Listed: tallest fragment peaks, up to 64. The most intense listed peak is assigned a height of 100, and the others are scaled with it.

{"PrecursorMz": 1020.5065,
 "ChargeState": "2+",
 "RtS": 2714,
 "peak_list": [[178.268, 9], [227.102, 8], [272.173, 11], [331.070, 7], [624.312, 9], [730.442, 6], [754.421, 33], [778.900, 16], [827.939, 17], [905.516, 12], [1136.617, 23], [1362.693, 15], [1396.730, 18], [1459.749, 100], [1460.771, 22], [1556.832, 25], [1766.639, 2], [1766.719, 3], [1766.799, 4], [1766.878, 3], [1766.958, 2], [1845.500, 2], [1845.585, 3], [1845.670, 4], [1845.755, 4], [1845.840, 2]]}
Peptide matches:
1. QEEPPPPEPVADKPQEPR (90%)
Elemental formula: C89H138N24O31 | Precursor mass error: +1.2 ppm | Matched intensity: 67% | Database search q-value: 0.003 | Protein: CASC1 C-terminal domain-containing protein (g.5123, A0A1B6FPG4) | Observed mass: 2038.998 Da
Fragment ions:
- y13, 1459.75
- y6, 754.42
- y14, 1556.83
- y10, 1136.62
- y14 2+, 778.90
- y12, 1362.69
- y2, 272.17
- y11-H2O 2+, 624.31
- int. EP, 227.10

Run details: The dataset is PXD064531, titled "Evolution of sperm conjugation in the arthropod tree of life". Sample details: organism: Cuerna striata; material: spermatostyles (pooled from several males); extract: SDS-PAGE gel slice, in-gel tryptic digest; fraction: gel slice 2. Cleaved with trypsin. Instrument of acquisition: Orbitrap Fusion Lumos.